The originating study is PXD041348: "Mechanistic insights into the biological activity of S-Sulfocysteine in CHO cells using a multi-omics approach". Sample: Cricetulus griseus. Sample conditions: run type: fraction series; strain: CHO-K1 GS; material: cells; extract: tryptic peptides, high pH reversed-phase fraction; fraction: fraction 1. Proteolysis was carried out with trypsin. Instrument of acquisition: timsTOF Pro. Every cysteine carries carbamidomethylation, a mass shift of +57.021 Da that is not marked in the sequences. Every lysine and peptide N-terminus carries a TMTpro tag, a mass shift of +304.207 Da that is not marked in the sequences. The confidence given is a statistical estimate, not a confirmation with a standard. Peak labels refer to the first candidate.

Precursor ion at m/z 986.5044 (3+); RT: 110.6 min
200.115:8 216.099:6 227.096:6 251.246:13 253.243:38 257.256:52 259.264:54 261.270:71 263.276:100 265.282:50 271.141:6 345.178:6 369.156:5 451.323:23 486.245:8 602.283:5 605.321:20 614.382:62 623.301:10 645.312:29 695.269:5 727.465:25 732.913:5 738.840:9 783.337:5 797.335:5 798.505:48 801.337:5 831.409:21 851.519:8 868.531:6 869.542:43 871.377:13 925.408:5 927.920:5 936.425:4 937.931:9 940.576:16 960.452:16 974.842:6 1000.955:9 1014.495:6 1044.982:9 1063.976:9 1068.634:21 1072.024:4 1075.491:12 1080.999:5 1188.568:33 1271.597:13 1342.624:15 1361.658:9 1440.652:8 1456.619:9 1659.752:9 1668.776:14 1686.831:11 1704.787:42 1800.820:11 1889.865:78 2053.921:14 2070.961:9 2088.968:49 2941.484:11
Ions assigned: y_1 +K (451.323), y_2 +Y (614.382), y_3 +L (727.465), y_4 +A (798.505), y_5 +A (869.542), y_6 +A (940.576), y_7 +Q (1068.634), b_3 +EGN (605.321), b_5 +PE (831.409), b_6 +E (960.452), b_7 +D (1075.491), b_8 +L (1188.568), b_13 (1704.787), b_15 +NA (1889.865), b_17 +QA (2088.968), y_11-18(2+) (732.913), b_9-18 (1271.597), b_14-18 (1800.820), b_17-18 (2070.961), internal TN (216.099), internal AQA (271.141)
Suggested sequence: EGNPEEDLTADQTNAQAAALYK
Conf.: high, 99%
Precursor error: +0.1 ppm; Share of listed intensity explained: 45%; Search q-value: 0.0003; Stretches of unproven order: E1-N3, P4-E5, T9-T13, N14-A15